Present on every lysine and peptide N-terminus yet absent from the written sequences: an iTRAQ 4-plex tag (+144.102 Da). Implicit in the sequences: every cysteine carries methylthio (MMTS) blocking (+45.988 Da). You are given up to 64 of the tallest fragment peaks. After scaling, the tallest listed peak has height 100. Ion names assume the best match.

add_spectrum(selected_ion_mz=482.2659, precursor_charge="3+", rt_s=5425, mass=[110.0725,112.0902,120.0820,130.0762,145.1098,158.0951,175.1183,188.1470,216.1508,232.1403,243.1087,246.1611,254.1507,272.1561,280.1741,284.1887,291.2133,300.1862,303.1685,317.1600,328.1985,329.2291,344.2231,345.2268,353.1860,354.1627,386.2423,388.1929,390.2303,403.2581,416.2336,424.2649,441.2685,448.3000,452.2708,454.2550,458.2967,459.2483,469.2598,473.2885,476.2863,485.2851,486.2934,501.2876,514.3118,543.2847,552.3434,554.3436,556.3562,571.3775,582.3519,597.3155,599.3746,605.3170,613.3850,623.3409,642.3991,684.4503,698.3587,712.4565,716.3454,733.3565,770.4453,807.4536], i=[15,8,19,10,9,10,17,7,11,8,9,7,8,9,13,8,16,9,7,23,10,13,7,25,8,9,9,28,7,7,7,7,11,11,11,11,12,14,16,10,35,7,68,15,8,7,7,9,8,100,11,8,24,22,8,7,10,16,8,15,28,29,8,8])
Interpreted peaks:
m/z 175.1183: y1
m/z 345.2268: y3
m/z 605.3170: y5
m/z 733.3565: y6
m/z 486.2934: b3
m/z 599.3746: b4
m/z 300.1862: b4^2+
m/z 712.4565: b5
m/z 485.2851: b7^2+
m/z 158.0951: y1-NH3
m/z 328.1985: y3-NH3
m/z 716.3454: y6-NH3
m/z 469.2598: b3-NH3
m/z 582.3519: b4-NH3
m/z 476.2863: b7-H2O^2+
m/z 458.2967: a3
m/z 571.3775: a4
m/z 145.1098: whole tag
Likeliest peptide: RANLLQEMGIR (confidence 0.90)
Modified residues: only the fixed ones
Molecular formula: C58[13C]3H109N20[15N]O17S
Theoretical neutral mass: 1443.8102 Da
Explained intensity: 48%
Cleavages seen: 7 of 10

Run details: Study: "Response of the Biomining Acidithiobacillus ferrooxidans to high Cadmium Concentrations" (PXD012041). Sampled organism(s): Acidithiobacillus ferrooxidans ATCC 53993. Experimental condition: strain: ATCC 53993; material: cells; itraq mix: control (114), adapted to 100 mM CdSO4 (115), 60 min shock in 75 mM CdSO4 (116). The peptides come from proteins digested with trypsin. The instrument was TripleTOF 5600.